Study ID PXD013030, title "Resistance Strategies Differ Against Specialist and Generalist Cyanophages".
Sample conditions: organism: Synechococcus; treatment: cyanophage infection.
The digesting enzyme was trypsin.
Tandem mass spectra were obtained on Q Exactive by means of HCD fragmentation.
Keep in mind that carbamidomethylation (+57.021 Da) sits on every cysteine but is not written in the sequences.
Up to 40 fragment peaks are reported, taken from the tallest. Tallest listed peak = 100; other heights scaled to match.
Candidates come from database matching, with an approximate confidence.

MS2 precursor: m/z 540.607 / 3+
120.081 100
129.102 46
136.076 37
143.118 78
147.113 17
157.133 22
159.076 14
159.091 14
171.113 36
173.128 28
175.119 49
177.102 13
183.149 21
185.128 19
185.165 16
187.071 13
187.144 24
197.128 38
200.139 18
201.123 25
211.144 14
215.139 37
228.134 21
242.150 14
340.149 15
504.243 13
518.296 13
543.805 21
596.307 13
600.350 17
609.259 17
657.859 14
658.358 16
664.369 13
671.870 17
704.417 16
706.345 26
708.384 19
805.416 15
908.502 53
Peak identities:
y1 175.119
a2 215.139
y6 706.345
y7 805.416
b3-H2O 340.149
y11 2+ 596.307
y9 2+ 504.243
Shortlist:
* EIDALAAMVSDSNKR (prob. 85%)
* another sequence or form (prob. 15%)
Modified residues: none; Chemical formula: C66H114N20O25S; Cleavages seen: 5 of 14; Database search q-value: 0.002; Observed mass: 1618.799 Da; Specificity: one end was not made by the enzyme